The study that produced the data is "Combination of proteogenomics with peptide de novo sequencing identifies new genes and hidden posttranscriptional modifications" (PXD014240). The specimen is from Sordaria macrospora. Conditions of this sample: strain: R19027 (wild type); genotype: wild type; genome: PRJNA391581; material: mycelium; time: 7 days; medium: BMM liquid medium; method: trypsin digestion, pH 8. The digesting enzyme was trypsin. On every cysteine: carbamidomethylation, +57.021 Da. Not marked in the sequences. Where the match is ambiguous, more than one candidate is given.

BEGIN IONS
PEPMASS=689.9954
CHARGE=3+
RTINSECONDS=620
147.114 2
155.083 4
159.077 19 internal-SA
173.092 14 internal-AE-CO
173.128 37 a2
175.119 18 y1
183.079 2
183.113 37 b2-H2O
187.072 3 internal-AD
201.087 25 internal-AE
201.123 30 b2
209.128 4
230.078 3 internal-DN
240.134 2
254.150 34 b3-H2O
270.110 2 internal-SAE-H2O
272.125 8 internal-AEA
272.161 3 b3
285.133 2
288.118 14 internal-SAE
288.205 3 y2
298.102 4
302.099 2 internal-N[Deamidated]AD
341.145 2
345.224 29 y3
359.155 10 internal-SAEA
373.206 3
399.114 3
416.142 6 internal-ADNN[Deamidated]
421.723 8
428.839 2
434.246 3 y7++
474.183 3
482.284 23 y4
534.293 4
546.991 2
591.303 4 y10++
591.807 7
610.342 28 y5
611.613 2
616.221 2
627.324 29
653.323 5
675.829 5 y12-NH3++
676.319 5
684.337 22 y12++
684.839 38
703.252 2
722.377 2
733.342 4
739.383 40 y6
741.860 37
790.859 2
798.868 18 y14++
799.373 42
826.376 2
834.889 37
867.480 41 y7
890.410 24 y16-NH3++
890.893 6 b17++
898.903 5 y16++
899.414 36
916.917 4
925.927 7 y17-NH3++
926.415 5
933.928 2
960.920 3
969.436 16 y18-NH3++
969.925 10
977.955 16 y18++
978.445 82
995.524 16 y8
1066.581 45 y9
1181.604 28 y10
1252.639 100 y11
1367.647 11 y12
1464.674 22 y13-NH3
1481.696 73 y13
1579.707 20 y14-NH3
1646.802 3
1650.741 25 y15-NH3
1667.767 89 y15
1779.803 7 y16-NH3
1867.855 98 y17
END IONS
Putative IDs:
- ISAEADNN[Deamidated]ADAQKEQHGIR, 98%
Molecular formula: C83H134N28O34
Calculated mass: 2066.9617 Da
Share of listed intensity explained: 73%
Cleavages seen: 18 of 18
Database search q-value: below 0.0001
Protein match: Trehalose-6-phosphate synthase (SMACR_06043, A0A8S8ZHB7)
Observed mass: 2066.964 Da
Residues the ladder does not order: none